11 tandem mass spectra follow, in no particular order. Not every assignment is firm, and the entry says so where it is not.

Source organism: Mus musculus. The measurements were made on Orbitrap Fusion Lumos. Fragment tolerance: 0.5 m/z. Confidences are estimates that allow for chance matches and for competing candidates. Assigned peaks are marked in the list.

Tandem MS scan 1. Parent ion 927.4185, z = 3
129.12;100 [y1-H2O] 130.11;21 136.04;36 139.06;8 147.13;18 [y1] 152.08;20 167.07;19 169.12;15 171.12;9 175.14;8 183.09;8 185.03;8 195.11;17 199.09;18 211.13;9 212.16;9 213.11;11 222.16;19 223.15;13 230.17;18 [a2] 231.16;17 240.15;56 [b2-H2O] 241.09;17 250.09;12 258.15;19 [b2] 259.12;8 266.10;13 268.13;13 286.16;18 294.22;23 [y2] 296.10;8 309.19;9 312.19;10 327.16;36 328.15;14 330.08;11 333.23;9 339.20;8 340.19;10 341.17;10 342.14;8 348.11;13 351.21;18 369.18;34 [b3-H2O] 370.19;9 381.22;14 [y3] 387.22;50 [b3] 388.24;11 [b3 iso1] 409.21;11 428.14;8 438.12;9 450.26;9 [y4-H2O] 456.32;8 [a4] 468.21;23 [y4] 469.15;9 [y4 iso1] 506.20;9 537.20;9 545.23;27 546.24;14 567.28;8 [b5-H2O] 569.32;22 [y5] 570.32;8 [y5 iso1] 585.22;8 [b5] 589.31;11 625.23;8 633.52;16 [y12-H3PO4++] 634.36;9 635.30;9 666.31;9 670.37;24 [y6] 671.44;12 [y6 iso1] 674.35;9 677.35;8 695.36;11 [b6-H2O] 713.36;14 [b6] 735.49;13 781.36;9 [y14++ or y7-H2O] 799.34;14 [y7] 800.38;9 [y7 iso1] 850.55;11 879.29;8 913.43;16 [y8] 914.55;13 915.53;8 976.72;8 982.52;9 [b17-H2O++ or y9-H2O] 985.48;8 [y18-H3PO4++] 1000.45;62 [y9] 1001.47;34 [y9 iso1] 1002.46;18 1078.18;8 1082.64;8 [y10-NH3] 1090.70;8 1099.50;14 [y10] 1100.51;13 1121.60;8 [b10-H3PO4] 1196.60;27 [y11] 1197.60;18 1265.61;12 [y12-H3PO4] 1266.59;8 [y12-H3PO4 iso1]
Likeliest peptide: EKEPTKPLES[Phospho]PTS[Phospho]PVSNETTSSFK
Estimated probability: 55%
Alternatives: EKEPTKPLESPT[Phospho]S[Phospho]PVSNETTSSFK [40%]
Too few site-determining ions to place the modification firmly.

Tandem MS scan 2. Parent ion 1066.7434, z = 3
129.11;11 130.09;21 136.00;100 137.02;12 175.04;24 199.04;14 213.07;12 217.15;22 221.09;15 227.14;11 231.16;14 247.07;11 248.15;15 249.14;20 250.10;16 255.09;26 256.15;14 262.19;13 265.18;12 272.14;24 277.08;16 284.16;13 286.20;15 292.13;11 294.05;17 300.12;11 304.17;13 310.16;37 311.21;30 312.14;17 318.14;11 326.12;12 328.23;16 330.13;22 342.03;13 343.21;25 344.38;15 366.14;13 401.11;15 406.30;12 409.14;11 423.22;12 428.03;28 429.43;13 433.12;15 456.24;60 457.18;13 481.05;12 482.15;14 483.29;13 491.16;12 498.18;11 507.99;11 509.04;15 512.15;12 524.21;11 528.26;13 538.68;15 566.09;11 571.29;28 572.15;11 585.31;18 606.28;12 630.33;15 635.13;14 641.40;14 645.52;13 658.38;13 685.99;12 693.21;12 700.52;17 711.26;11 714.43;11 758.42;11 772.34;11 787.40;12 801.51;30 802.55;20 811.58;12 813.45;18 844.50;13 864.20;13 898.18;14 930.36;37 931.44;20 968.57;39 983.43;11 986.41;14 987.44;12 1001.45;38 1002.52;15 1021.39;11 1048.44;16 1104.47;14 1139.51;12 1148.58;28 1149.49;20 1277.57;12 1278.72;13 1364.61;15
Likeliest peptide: none found

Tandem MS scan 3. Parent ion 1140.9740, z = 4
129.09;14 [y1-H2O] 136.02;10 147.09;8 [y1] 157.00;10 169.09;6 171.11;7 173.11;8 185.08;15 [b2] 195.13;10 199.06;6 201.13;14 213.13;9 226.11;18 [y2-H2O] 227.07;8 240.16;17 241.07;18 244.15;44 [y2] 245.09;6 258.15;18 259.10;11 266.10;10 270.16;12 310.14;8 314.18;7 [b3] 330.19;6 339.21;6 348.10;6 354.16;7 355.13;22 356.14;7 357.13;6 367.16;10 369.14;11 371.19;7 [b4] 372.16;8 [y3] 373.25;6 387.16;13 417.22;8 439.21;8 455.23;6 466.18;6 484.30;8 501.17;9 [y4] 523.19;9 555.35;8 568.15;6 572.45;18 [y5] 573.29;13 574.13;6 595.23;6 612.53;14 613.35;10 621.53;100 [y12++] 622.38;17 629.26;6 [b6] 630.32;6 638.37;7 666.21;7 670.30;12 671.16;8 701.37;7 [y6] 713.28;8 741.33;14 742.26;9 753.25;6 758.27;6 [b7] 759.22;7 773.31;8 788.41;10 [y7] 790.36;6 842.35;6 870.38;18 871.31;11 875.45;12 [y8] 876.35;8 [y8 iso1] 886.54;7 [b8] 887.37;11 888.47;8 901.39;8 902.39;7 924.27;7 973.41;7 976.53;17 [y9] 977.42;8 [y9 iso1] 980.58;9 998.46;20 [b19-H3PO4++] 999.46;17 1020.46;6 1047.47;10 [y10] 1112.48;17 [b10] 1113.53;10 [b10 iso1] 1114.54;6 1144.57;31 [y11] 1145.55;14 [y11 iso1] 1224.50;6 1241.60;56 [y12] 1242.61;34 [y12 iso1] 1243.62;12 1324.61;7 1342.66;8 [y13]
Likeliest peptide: LAEGEEEKPEPDGSSEES[Phospho]IS[Phospho]TVEEQENETPPATSSEAEQPK
Estimated probability: 10%
Alternatives: LAEGEEEKPEPDGSS[Phospho]EESIS[Phospho]TVEEQENETPPATSSEAEQPK [10%]; LAEGEEEKPEPDGS[Phospho]SEESIS[Phospho]TVEEQENETPPATSSEAEQPK [10%]; LAEGEEEKPEPDGS[Phospho]S[Phospho]EESISTVEEQENETPPATSSEAEQPK [10%]
Too few site-determining ions to place the modification firmly.

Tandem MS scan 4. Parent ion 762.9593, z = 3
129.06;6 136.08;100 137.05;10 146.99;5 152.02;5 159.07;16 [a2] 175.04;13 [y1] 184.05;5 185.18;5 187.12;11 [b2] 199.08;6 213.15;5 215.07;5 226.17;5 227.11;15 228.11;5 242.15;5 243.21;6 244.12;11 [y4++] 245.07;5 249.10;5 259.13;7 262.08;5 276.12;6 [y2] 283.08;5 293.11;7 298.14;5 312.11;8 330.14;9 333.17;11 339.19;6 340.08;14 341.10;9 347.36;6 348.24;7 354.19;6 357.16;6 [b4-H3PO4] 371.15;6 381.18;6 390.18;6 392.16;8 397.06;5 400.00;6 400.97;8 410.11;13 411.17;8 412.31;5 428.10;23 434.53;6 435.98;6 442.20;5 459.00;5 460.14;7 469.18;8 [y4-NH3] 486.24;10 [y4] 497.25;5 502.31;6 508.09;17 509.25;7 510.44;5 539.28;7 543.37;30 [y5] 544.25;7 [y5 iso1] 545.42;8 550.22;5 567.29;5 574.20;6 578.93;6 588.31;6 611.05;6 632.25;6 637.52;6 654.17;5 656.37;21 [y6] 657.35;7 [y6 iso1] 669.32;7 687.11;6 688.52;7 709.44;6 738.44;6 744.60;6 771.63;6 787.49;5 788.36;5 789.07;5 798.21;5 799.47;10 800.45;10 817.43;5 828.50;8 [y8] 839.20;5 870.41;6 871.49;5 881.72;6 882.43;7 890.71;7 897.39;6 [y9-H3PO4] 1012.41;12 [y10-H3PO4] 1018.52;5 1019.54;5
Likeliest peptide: SVST[Phospho]PSDAGS[Phospho]QDS[Phospho]GDLGPLTR
Estimated probability: 30%
Alternatives: SVS[Phospho]TPSDAGS[Phospho]QDS[Phospho]GDLGPLTR [25%]; SVST[Phospho]PS[Phospho]DAGSQDS[Phospho]GDLGPLTR [10%]; SVS[Phospho]TPS[Phospho]DAGSQDS[Phospho]GDLGPLTR [10%]
Too few site-determining ions to place the modification firmly.

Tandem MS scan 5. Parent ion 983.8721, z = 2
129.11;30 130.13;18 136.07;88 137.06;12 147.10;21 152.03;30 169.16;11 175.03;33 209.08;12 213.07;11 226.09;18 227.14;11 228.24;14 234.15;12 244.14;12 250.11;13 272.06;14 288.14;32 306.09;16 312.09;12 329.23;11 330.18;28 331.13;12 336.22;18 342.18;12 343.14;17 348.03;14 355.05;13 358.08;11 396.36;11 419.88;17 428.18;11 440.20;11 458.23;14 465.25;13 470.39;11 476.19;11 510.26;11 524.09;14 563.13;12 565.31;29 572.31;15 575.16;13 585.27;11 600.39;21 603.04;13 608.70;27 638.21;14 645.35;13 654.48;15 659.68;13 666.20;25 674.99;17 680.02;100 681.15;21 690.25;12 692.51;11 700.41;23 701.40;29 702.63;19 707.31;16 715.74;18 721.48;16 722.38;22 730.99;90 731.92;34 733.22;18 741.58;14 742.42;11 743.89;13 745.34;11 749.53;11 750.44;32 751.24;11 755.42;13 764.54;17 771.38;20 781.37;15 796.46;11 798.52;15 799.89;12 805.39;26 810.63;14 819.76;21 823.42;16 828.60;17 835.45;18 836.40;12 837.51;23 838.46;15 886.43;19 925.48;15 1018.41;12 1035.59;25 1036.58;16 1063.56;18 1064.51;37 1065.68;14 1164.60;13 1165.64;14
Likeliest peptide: no confident match

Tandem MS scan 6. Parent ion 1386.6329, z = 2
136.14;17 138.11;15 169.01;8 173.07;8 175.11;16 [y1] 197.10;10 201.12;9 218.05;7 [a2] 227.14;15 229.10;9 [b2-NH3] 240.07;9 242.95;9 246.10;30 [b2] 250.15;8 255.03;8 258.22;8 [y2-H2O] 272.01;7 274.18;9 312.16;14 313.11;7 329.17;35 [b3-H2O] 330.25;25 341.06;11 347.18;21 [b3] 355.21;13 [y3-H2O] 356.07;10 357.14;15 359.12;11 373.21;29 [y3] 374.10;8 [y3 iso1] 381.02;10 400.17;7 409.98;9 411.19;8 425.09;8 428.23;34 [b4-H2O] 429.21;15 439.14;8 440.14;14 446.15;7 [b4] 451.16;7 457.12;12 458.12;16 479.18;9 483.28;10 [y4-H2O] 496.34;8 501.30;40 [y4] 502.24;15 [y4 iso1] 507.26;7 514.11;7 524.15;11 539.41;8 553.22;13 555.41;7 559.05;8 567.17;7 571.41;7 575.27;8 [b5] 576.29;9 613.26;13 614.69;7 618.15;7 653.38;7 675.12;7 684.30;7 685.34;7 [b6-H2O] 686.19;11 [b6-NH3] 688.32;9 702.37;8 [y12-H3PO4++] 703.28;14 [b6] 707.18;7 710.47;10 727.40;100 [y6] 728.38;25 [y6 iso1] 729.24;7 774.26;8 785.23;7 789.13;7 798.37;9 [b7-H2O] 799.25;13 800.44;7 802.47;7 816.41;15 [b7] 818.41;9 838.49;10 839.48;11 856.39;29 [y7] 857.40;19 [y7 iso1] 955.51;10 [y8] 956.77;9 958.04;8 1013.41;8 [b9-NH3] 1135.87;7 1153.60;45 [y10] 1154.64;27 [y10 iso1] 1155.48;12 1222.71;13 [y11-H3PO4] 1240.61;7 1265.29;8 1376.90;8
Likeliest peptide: NMTVEQLLTGSPT[Phospho]S[Phospho]PTVEPEKPTR
Estimated probability: 55%
Alternatives: NMTVEQLLTGS[Phospho]PTS[Phospho]PTVEPEKPTR [25%]; NMTVEQLLTGS[Phospho]PT[Phospho]SPTVEPEKPTR [5%]
Too few site-determining ions to place the modification firmly.

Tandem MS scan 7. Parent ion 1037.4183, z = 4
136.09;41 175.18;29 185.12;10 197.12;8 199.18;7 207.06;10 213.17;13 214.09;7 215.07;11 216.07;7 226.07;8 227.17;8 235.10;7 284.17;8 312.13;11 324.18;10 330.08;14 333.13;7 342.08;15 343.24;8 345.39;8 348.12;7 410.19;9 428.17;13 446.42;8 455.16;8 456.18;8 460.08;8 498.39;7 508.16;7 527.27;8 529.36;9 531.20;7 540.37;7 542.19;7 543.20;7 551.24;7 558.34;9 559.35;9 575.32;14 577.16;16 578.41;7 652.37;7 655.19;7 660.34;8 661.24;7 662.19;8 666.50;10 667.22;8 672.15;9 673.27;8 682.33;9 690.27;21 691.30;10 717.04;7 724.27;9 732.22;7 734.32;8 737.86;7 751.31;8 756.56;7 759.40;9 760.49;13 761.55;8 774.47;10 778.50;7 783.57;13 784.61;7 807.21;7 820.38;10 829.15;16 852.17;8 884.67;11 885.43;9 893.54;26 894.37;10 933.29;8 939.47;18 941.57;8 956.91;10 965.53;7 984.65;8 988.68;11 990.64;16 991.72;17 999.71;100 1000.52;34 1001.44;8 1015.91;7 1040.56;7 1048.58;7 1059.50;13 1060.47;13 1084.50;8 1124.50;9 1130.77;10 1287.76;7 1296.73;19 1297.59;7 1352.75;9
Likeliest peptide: unidentified

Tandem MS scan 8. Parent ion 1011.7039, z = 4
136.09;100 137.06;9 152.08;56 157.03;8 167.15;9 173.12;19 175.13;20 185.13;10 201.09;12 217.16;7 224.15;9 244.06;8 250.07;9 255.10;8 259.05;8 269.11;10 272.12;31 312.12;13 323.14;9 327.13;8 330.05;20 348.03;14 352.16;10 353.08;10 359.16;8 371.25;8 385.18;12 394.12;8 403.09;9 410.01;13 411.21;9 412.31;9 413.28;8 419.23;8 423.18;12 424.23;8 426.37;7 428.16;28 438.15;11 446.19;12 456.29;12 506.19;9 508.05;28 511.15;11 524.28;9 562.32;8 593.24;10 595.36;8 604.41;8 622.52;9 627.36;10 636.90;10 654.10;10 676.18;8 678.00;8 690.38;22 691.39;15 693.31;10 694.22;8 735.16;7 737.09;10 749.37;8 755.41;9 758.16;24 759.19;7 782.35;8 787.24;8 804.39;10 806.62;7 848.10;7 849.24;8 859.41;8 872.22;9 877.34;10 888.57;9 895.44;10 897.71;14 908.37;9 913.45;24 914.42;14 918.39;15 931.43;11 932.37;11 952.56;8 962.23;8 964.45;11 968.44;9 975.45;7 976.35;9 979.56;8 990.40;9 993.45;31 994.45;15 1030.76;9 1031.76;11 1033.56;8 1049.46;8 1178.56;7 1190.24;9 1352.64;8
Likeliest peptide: unknown

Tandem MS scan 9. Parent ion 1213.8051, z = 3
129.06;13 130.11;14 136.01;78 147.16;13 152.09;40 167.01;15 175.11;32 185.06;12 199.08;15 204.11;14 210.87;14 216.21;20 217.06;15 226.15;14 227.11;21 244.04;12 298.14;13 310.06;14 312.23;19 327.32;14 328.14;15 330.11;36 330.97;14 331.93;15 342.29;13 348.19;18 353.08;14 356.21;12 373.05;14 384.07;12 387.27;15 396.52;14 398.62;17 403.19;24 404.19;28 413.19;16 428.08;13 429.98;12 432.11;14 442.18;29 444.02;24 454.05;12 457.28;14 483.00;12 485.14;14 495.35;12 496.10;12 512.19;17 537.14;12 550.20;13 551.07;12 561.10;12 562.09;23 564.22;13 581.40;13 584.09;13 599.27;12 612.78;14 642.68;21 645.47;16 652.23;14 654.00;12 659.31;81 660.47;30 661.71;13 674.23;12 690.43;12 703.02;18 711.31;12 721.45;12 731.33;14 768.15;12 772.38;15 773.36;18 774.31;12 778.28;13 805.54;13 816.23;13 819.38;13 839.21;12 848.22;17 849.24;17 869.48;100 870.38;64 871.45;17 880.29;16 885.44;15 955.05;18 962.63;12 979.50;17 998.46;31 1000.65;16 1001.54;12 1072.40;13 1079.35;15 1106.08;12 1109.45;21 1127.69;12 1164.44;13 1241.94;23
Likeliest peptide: no confident match

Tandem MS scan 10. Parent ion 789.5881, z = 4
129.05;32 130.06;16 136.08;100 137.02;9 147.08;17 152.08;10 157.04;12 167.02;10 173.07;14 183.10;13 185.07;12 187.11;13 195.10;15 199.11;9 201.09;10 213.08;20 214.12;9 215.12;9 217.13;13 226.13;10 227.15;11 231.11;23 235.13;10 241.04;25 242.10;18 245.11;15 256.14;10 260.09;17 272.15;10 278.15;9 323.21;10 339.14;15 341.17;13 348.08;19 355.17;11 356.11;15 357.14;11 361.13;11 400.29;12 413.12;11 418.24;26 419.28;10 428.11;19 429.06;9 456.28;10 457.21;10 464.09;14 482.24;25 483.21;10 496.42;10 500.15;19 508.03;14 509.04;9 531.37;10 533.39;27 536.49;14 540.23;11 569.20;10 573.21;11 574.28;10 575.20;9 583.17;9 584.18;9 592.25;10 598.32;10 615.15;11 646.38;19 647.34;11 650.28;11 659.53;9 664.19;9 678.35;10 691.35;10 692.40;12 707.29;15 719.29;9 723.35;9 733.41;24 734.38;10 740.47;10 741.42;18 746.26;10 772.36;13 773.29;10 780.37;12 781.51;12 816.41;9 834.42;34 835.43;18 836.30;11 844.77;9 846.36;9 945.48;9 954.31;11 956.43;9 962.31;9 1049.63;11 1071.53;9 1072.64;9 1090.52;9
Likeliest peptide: none found

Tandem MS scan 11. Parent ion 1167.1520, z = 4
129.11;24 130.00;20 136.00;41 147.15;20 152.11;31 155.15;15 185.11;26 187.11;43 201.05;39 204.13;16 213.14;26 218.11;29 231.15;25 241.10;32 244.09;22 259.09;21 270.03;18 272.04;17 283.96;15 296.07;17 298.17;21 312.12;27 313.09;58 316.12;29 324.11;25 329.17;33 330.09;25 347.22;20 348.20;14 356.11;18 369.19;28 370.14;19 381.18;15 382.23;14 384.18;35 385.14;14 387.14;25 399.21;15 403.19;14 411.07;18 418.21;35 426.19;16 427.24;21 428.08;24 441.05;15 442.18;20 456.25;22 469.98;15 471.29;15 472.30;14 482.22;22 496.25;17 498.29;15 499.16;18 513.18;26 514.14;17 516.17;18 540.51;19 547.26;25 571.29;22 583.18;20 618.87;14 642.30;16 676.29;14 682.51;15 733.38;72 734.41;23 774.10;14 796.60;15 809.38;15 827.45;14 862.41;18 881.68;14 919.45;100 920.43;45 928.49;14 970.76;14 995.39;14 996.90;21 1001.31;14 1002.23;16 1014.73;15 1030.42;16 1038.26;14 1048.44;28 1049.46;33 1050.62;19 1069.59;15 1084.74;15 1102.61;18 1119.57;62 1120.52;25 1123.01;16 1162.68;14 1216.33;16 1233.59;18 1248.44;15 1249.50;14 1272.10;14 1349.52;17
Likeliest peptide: none found